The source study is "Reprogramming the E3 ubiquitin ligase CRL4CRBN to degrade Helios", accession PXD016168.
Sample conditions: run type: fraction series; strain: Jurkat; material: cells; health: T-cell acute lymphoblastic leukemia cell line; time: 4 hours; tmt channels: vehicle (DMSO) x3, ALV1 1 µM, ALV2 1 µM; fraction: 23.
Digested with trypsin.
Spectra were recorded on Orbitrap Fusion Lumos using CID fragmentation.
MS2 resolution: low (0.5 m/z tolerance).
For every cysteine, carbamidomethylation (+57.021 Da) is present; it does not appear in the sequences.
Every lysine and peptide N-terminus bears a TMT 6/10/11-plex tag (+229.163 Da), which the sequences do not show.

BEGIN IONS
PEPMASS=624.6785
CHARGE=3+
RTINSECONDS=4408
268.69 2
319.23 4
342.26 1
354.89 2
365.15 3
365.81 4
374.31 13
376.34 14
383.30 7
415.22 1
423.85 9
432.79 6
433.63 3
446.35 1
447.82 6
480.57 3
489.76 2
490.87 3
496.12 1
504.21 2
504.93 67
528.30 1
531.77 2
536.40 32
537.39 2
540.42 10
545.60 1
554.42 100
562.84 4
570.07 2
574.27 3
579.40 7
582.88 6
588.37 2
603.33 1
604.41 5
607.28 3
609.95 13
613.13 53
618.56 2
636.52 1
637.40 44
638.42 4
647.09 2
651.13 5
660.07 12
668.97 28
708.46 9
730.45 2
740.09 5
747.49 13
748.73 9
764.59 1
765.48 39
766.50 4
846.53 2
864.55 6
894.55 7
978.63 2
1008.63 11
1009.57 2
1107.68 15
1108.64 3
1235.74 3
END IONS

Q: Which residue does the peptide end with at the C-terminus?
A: Lysine (K).

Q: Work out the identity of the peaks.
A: [(376.34, "y1 +K"), (536.40, "y2 +C"), (268.69, "y2 2+"), (637.40, "y3 +T"), (319.23, "y3 2+"), (765.48, "y4 +Q"), (383.30, "y4 2+"), (864.55, "y5 +V"), (432.79, "y5 2+"), (978.63, "y6 +N"), (489.76, "y6 2+"), (582.88, "y7 2+ +W"), (579.40, "b3 +HIV"), (708.46, "b4 +E"), (894.55, "b5 +W"), (447.82, "b5 2+"), (1008.63, "b6 +N"), (504.93, "b6 2+"), (1107.68, "b7 +V"), (554.42, "b7 2+"), (1235.74, "b8 +Q"), (668.97, "b9 2+ +T"), (747.49, "y4-H2O"), (423.85, "y5-H2O 2+"), (660.07, "b9-H2O 2+"), (740.09, "b10-H2O 2+"), (537.39, "y2 13C"), (766.50, "y4 13C"), (1009.57, "b6 13C"), (1108.64, "b7 13C")]

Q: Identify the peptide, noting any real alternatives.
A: HIVEWNVQTCK
How sure: 99%

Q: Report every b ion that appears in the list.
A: b3, b4, b5, b6, b7, b8 and b9.

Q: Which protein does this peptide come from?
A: WD repeat-containing protein 43 (WDR43, Q15061), residues 149 to 159.

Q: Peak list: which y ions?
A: y1, y2, y3, y4, y5, y6 and y7.

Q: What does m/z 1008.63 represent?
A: Peak at m/z 1008.63, assigned b6: the first 6 residues (HIVEWN), charge 1+.